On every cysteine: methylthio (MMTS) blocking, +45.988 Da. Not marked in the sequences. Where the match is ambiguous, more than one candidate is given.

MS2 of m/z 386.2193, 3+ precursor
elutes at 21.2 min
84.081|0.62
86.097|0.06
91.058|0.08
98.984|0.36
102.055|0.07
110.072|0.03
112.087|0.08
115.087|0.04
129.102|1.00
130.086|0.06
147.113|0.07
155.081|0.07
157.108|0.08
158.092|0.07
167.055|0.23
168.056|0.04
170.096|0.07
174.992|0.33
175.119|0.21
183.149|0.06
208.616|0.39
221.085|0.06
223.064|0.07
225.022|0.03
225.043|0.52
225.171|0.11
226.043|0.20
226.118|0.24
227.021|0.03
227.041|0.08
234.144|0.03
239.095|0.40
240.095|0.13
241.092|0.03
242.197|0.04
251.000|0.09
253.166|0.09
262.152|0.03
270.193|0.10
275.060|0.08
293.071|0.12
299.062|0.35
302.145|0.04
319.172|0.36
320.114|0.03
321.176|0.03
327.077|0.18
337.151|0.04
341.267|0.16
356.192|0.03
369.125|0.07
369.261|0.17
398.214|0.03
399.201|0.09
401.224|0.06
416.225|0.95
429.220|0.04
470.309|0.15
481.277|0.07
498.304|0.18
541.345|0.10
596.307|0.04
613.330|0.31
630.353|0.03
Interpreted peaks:
175.12: y1
262.15: y2
319.17: y3
416.23: y4
208.62: y4++
270.19: b2
369.26: b3
498.30: b4
613.33: b5
157.11: y1-H2O
158.09: y1-NH3
302.15: y3-NH3
398.21: y4-H2O
399.20: y4-NH3
253.17: b2-NH3
481.28: b4-NH3
596.31: b5-NH3
242.20: a2
341.27: a3
470.31: a4
84.08: immonium K-NH3
86.10: immonium L/I
102.06: immonium E
112.09: immonium R-NH3
Plausible peptides:
1. RLVEDKPGSR	0.99
Modified residues: none | Calculated mass: 1155.6360 Da | Error: +0.0 ppm | Matched intensity: 44% | Backbone bonds with an ion: 8 of 9 | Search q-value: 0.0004 | From protein: Serine/arginine-rich splicing factor 4 (SRSF4, Q08170) | Location: 171-180 | Observed mass: 1155.636 Da | Specificity: one end was not made by the enzyme

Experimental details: Sample: Homo sapiens. Conditions of this sample: material: nuclear extract of leukemia cells; treatment: anti-BRD4 pull-down; extract: BRD4 immunopurification, on-bead digest. The sample was digested using trypsin. MS/MS on Q Exactive, fragmentation by HCD.